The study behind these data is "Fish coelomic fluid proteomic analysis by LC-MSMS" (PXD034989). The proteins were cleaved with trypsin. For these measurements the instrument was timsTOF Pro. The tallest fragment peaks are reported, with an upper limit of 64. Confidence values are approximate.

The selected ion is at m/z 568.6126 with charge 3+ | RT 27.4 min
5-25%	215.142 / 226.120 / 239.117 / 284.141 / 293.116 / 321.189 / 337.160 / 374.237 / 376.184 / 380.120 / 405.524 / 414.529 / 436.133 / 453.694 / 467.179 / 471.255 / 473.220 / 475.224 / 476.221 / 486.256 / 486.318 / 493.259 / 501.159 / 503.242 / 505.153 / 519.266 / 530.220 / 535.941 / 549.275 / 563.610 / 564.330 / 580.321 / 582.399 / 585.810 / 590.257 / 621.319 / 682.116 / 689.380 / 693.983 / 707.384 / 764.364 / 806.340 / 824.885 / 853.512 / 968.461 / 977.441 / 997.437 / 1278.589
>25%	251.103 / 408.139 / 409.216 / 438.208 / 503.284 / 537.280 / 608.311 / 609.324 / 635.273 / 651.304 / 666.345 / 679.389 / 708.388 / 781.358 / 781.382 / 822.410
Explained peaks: 374.237 y3, 503.284 y4, 666.345 y5, 781.382 y6, 997.437 y8, 409.216 b4, 537.280 b5, 608.311 b6, 707.384 b7, 822.410 b8, 486.256 y4-NH3, 1278.589 y11-NH3, 519.266 b5-H2O, 689.380 b7-H2O, 580.321 a6, 679.389 a7, 337.160 int HQA, 408.139 int DYE, 438.208 int THQA
Candidate: AVTHQAVDTDYELNK
Reliability: 0.99
Next best: none close
Elemental formula: C73H114N20O27
Error: -0.2 ppm
Bonds covered: 9 of 14
Neutral mass: 1702.816 Da